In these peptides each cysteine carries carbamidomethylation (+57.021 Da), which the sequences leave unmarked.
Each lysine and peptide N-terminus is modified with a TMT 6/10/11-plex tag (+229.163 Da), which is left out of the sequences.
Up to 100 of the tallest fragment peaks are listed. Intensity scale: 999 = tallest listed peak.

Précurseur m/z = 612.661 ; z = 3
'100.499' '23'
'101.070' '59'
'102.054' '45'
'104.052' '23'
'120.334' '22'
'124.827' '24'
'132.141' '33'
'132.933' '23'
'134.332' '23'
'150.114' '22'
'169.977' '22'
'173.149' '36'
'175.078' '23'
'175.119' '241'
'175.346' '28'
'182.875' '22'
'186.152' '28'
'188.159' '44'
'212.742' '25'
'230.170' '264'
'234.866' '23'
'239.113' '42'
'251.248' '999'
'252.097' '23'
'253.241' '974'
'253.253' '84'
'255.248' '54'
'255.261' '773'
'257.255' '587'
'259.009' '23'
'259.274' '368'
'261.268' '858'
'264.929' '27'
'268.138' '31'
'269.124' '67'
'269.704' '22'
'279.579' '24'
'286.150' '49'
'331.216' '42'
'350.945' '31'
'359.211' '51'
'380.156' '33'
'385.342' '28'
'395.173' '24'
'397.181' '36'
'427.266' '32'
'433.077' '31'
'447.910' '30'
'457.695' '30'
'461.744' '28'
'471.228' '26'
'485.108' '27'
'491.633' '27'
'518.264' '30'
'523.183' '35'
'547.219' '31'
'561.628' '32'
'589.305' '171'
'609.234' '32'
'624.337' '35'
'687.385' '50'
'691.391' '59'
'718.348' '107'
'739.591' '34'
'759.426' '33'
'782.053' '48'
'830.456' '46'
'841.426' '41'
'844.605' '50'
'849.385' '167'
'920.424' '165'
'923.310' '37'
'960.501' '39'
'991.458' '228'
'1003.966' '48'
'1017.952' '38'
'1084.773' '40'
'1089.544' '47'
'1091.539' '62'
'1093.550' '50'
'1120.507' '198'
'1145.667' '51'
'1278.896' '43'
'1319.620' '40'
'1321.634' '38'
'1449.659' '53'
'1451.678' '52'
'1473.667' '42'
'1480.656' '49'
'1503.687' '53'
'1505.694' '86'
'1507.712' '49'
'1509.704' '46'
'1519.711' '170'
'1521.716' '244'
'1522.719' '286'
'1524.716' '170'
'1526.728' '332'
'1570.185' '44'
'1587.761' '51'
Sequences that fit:
- EKEAAMEASQQR	0.90
Elemental formula: C70[13C]8H132N20[15N]2O26S
Matched intensity: 18%
Taxon: Mytilus galloprovincialis
What each peak is: Imm-Q = 101.070; Imm-E = 102.054; Imm-M = 104.052; y1 = 175.119; tag ion = 230.170; y2-NH3 = 286.150; a1 = 331.216; b1 = 359.211; y4 = 518.264; y5 = 589.305; b7++ = 624.337; y6 = 718.348; y7 = 849.385; y8 = 920.424; y9 = 991.458; y10 = 1120.507

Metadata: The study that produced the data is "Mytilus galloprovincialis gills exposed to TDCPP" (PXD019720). The sample was prepared from Mytilus galloprovincialis. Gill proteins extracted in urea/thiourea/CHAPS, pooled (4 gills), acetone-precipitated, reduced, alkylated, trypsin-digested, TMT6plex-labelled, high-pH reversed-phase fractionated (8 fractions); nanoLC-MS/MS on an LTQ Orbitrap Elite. The sample: run type: fraction series; material: gills; mixed conditions: control, solvent control (acetone) and TDCPP 10 µg/L at 7 and 28 days; extract: high pH reversed-phase peptide fraction; fraction: fraction 3. The sample was digested using trypsin. Note that the instrument was LTQ Orbitrap Elite.